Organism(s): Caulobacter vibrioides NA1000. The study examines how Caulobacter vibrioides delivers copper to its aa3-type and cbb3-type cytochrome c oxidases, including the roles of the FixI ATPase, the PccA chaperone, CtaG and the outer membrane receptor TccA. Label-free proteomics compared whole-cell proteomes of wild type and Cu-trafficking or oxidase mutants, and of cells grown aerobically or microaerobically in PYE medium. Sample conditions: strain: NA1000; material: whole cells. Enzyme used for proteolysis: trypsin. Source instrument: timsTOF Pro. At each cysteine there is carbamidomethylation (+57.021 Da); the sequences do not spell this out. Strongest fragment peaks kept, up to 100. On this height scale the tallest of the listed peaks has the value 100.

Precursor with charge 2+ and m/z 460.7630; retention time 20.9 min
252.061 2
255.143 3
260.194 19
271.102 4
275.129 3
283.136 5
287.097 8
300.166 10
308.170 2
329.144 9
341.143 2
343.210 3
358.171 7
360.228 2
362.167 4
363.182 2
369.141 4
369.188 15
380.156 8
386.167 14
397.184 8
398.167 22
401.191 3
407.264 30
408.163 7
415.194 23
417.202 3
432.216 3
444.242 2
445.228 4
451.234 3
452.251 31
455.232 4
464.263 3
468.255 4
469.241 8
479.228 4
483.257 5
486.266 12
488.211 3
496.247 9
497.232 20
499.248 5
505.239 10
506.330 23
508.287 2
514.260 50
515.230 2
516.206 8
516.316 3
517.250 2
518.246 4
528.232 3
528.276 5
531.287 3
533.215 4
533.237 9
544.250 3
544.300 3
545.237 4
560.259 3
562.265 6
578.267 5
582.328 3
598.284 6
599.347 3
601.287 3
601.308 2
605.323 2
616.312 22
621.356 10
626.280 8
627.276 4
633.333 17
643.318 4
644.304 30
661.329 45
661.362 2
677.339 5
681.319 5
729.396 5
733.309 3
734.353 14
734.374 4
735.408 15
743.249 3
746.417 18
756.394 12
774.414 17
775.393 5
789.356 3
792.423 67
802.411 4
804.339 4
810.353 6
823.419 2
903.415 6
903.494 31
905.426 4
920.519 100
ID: KGNDVFLK - secure, 99%
Theoretical neutral mass: 919.5127 Da | Intensity explained: 65% | Bonds covered: 7 of 7 | Protein's organism: Caulobacter vibrioides | Stretches of unproven order: none
Matched peaks: 920.519 = precursor+, 792.423 = y(7)+, 514.260 = b(5)+, 661.329 = b(6)+, 452.251 = precursor-NH3++, 407.264 = y(3)+, 644.304 = b(6)-NH3+, 506.330 = y(4)+, 415.194 = b(4)+, 398.167 = b(4)-NH3+, 497.232 = b(5)-NH3+, 260.194 = y(2)+, 746.417 = a(7)+, 774.414 = b(7)+, 633.333 = a(6)+, 735.408 = y(6)+, 386.167 = int. GNDV, 486.266 = a(5)+, 756.394 = b(7)-H2O+, 300.166 = b(3)+, 621.356 = y(5)+, 496.247 = b(5)-H2O+, 329.144 = int. NDV, 397.184 = b(4)-H2O+, 287.097 = int. GND, 775.393 = y(7)-NH3+, 283.136 = b(3)-NH3+, 643.318 = b(6)-H2O+, 362.167 = int. DVF, 360.228 = int. VFL